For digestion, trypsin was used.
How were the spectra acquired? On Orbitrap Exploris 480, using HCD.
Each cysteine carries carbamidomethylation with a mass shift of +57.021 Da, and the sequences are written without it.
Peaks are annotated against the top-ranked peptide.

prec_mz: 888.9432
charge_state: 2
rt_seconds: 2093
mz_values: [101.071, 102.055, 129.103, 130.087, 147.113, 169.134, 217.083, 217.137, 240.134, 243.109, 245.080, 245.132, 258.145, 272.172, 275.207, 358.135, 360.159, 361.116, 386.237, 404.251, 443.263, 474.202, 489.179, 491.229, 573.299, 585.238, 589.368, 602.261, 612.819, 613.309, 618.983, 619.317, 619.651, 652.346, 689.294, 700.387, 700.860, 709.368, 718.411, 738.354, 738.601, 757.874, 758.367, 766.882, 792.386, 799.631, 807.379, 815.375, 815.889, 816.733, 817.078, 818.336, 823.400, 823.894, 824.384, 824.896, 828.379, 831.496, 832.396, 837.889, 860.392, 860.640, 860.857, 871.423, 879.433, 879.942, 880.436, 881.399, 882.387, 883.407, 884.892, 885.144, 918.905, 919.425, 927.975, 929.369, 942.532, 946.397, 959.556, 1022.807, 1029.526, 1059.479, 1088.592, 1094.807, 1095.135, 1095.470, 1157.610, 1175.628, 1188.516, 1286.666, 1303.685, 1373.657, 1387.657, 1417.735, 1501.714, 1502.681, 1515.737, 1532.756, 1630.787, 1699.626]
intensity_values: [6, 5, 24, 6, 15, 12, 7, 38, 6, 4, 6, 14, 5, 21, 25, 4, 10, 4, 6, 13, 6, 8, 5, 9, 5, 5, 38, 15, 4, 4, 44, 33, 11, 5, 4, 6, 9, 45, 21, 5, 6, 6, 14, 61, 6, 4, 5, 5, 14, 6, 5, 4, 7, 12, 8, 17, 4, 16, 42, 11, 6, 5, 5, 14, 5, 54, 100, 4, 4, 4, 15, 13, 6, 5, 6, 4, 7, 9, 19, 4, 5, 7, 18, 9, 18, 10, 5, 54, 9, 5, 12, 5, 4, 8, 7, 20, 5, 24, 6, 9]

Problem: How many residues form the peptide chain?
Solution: The peptide is 15 residues long.

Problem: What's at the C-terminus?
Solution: Lysine [K].

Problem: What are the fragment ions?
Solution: 147.113 = y1 +K | 275.207 = y2 +K | 404.251 = y3 +E | 589.368 = y5 +GK | 718.411 = y6 +E | 831.496 = y7 +L | 959.556 = y8 +Q | 1088.592 = y9 +E | 1175.628 = y10 +S | 1303.685 = y11 +Q | 652.346 = y11(2+) | 1417.735 = y12 +N | 709.368 = y12(2+) | 1532.756 = y13 +D | 766.882 = y13(2+) | 832.396 = y14(2+) +M | 245.132 = b2 +IM | 360.159 = b3 +D | 474.202 = b4 +N | 602.261 = b5 +Q | 689.294 = b6 +S | 818.336 = b7 +E | 946.397 = b8 +Q | 1059.479 = b9 +L | 1188.516 = b10 +E | 1502.681 = b13 +GKE | 1630.787 = b14 +K | 815.889 = b14(2+) | 129.103 = y1-18 | 130.087 = y1-17 | 386.237 = y3-18 | 942.532 = y8-17 | 1157.610 = y10-18 | 1286.666 = y11-17 | 700.860 = y12-17(2+) | 1515.737 = y13-17 | 757.874 = y13-18(2+) | 758.367 = y13-17(2+) | 823.400 = y14-18(2+) | 823.894 = y14-17(2+) | 585.238 = b5-17 | 929.369 = b8-17 | 807.379 = b14-17(2+) | 217.137 = a2 | 879.942 = precursor-18(2+) | 880.436 = precursor-17(2+) | 217.083 = int. SE | 240.134 = int. KE-18 | 243.109 = int. NQ | 258.145 = int. KE | 358.135 = int. DNQ | 361.116 = int. MDN | 443.263 = int. GKEK | 489.179 = int. MDNQ | 101.071 = Imm-Q | 102.055 = Imm-E

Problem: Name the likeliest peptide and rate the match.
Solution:
- IMDNQSEQLEGKEKK (confident, 99%)

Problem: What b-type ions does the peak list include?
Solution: b2, b3, b4, b5, b6, b7, b8, b9, b10, b13 and b14.